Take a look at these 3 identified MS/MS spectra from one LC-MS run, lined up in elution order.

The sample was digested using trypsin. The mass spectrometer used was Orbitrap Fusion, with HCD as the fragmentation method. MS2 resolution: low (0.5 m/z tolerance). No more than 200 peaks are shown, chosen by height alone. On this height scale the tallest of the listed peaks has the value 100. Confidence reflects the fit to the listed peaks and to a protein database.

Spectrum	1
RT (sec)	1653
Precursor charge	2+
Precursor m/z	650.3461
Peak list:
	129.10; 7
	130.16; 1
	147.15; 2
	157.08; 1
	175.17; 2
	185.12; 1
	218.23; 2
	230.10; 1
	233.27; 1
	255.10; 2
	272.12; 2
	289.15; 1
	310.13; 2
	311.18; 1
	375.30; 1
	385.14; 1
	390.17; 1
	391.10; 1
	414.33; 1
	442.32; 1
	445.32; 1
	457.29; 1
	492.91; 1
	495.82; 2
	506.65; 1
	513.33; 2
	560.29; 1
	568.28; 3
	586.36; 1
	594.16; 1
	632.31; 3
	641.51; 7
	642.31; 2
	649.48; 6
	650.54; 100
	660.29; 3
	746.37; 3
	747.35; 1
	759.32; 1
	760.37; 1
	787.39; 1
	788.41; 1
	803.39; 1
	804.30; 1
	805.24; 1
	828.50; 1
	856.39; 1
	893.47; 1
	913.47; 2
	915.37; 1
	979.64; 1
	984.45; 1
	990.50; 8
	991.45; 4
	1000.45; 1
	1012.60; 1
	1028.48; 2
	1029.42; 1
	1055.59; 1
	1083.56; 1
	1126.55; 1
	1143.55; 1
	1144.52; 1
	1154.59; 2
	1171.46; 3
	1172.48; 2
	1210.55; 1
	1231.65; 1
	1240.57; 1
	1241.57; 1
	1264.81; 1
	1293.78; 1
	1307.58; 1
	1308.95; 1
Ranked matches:
#1 RDIAMAEAGIPR (confidence 0.99)
Elemental formula: C54H94N18O17S
Matched intensity: 15%
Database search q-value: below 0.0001
Peak annotations: 175.17 is y1+, 442.32 is y4+, 513.33 is y5+, 642.31 is y6+, 1028.48 is y10+, 1143.55 is y11+, 787.39 is b7+, 157.08 is y1-H2O+, 1126.55 is y11-NH3+, 129.10 is a1+, 759.32 is a7+, 1000.45 is a10+, 641.51 is prec-H2O++, 788.41 is b7+ isotope, 1029.42 is y10+ isotope, 1144.52 is y11+ isotope

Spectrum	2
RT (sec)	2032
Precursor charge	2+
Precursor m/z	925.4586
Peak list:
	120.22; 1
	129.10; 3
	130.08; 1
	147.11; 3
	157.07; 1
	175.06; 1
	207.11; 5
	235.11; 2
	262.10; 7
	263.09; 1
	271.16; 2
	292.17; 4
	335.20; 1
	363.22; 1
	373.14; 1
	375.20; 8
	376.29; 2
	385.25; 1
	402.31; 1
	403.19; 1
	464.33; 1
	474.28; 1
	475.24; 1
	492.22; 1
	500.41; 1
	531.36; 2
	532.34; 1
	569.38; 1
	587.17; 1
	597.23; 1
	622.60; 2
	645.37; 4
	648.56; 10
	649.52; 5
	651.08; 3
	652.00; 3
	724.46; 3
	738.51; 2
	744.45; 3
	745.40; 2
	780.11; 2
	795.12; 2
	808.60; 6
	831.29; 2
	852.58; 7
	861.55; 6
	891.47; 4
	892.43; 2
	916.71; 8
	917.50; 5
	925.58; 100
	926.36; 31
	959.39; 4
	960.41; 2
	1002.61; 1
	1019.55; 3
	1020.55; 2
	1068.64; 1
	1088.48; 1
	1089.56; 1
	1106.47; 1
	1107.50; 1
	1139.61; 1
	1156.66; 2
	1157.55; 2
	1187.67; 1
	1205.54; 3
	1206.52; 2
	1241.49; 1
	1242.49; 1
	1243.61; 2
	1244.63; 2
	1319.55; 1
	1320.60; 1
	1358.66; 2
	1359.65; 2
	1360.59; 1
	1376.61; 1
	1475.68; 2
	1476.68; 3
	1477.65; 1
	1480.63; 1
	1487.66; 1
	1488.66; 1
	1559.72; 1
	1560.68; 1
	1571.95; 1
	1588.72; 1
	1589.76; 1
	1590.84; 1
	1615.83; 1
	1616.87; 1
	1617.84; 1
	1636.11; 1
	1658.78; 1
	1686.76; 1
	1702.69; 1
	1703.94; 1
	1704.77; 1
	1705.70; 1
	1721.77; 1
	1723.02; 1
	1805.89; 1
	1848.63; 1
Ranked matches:
#1 SFGAEDSHKFVNGVLDK (confidence 0.99)
Elemental formula: C82H124N22O27
Matched intensity: 42%
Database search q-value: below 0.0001
Peak annotations: 147.11 is y1+, 262.10 is y2+, 375.20 is y3+, 474.28 is y4+, 531.36 is y5+, 645.37 is y6+, 744.45 is y7+, 891.47 is y8+, 1019.55 is y9+, 1156.66 is y10+, 1243.61 is y11+, 622.60 is y11++, 1358.66 is y12+, 1487.66 is y13+, 780.11 is y14++, 1615.83 is y15+, 808.60 is y15++, 235.11 is b2+, 292.17 is b3+, 363.22 is b4+, 492.22 is b5+, 831.29 is b8+, 959.39 is b9+, 1106.47 is b10+, 1205.54 is b11+, 1319.55 is b12+, 1376.61 is b13+, 1475.68 is b14+, 738.51 is b14++, 1588.72 is b15+, 795.12 is b15++, 1703.94 is b16+, 852.58 is b16++, 129.10 is y1-H2O+, 1002.61 is y9-NH3+, 1139.61 is y10-NH3+, 1088.48 is b10-H2O+, 1187.67 is b11-H2O+, 1359.65 is b13-NH3+, 1686.76 is b16-NH3+, 207.11 is a2+, 335.20 is a4+, 464.33 is a5+, 1560.68 is a15+, 916.71 is prec-H2O++, 120.22 is imm(F), 376.29 is y3+ isotope, 475.24 is y4+ isotope, 532.34 is y5+ isotope, 745.40 is y7+ isotope, 892.43 is y8+ isotope, 960.41 is b9+ isotope, 1020.55 is y9+ isotope, 1089.56 is b10-H2O+ isotope, 1107.50 is b10+ isotope, 1157.55 is y10+ isotope, 1206.52 is b11+ isotope, 1244.63 is y11+ isotope, 1320.60 is b12+ isotope, 1360.59 is b13-NH3+ isotope, 1488.66 is y13+ isotope, 1704.77 is b16+ isotope

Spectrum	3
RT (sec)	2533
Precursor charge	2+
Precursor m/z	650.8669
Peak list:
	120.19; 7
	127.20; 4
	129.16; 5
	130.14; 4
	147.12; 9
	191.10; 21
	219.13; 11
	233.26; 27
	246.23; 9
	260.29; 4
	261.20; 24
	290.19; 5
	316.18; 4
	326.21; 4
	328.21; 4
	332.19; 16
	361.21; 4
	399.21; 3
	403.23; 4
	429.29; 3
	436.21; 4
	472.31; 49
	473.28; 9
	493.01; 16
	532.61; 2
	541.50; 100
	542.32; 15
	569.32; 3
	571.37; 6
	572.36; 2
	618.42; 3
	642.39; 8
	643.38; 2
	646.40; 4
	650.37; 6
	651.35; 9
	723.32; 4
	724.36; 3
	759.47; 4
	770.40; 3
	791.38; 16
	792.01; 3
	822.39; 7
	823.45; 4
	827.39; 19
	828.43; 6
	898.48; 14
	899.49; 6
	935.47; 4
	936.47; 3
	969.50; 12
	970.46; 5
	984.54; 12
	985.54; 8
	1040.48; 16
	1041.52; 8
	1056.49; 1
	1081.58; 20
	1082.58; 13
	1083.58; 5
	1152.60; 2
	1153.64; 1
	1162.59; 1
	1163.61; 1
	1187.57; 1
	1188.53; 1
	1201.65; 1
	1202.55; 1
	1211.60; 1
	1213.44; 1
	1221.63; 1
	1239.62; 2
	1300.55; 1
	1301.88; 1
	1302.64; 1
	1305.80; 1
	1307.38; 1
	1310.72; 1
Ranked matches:
#1 LFAAAGQAVPEVK (confidence 0.99)
Elemental formula: C60H97N15O17
Matched intensity: 43%
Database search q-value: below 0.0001
Peak annotations: 147.12 is y1+, 246.23 is y2+, 472.31 is y4+, 571.37 is y5+, 642.39 is y6+, 770.40 is y7+, 827.39 is y8+, 898.48 is y9+, 969.50 is y10+, 1040.48 is y11+, 261.20 is b2+, 332.19 is b3+, 403.23 is b4+, 129.16 is y1-H2O+, 233.26 is a2+, 120.19 is imm(F), 473.28 is y4+ isotope, 572.36 is y5+ isotope, 643.38 is y6+ isotope, 828.43 is y8+ isotope, 899.49 is y9+ isotope, 970.46 is y10+ isotope, 1041.52 is y11+ isotope